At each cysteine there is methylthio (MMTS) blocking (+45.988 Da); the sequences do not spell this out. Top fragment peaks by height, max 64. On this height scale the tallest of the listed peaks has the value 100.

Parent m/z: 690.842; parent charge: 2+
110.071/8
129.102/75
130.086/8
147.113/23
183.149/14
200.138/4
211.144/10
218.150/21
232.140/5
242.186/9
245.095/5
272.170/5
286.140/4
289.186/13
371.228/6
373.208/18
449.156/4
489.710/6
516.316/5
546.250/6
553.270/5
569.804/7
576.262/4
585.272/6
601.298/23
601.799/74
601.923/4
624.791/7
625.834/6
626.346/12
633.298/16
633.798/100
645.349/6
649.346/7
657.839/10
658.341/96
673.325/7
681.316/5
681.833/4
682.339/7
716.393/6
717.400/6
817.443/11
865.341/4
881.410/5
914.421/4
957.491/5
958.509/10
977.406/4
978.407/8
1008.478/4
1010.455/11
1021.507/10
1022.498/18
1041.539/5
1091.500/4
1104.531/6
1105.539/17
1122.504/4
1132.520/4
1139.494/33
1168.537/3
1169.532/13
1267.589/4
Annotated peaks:
147.113: y1
373.208: y3
881.410: y7
1010.455: y8
1139.494: y9
1267.589: y10
242.186: b2
371.228: b3
1008.478: b8
1105.539: b9
553.270: b9++
129.102: y1-H2O
130.086: y1-NH3
681.833: precursor-H2O++
682.339: precursor-NH3++
Proposed sequence: IKEEMETFPEK 99%
Mods: none | Formula: C61H97N13O21S | Monoisotopic mass: 1379.6643 Da | Intensity explained: 27% | Cleavages seen: 7 of 10 | Protein: Proteasome assembly chaperone 4 (Psmg4, F7F2U9) | Species: Rattus norvegicus | Order not shown by the fragments: M5-F8

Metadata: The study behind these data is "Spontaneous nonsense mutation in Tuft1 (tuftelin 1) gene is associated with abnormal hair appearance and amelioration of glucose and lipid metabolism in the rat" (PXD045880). Source organism: Rattus norvegicus. Conditions of this sample: strain: BXH6 recombinant inbred; material: liver; genotype: Tuft1 nonsense mutant. Digestion protease: trypsin. Tandem mass spectra were obtained on Orbitrap Exploris 480 by means of HCD fragmentation.